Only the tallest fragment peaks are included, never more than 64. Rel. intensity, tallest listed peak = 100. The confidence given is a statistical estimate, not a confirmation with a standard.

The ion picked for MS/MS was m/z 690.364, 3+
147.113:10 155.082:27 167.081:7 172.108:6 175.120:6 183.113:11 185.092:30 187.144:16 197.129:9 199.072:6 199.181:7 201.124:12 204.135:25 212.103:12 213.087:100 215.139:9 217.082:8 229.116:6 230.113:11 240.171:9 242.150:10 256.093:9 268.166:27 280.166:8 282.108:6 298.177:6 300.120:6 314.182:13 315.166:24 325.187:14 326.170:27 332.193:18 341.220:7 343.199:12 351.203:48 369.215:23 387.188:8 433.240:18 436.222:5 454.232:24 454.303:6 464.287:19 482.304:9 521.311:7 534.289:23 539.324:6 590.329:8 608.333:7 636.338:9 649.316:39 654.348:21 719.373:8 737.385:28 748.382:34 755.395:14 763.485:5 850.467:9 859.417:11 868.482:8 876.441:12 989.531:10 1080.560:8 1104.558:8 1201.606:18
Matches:
1. PGLTIGDTIPDLQVDTTQGK (confidence 99%)
Modified residues: none; Monoisotopic mass: 2068.0688 Da; Explained intensity: 86%; Cleavages seen: 18 of 19; Neutral mass: 2068.070 Da; Termini: one end was not made by the enzyme; Order taken from the database: P1-G2
What each peak is: 147.113 [y1], 204.135 [y2], 332.193 [y3], 433.240 [y4], 534.289 [y5], 649.316 [y6], 748.382 [y7], 876.441 [y8], 989.531 [y9], 1104.558 [y10], 1201.606 [y11], 155.082 [b2], 268.166 [b3], 369.215 [b4], 482.304 [b5], 539.324 [b6], 654.348 [b7], 755.395 [b8], 868.482 [b9], 1080.560 [b11], 314.182 [y3-18], 315.166 [y3-17], 859.417 [y8-17], 351.203 [b4-18], 464.287 [b5-18], 521.311 [b6-18], 636.338 [b7-18], 737.385 [b8-18], 850.467 [b9-18], 240.171 [a3], 341.220 [a4], 454.303 [a5], 185.092 [int. PD-28], 187.144 [int. LT-28], 197.129 [int. LT-18], 199.072 [int. DT-18], 201.124 [int. DL-28], 212.103 [int. TQ-18], 213.087 [int. PD], 215.139 [int. LT], 217.082 [int. DT], 229.116 [int. DL], 230.113 [int. TQ], 242.150 [int. LQ], 326.170 [int. IPD], 387.188 [int. TIGD], 454.232 [int. PDLQ]

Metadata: Digested with trypsin. Spectra were acquired by HCD fragmentation.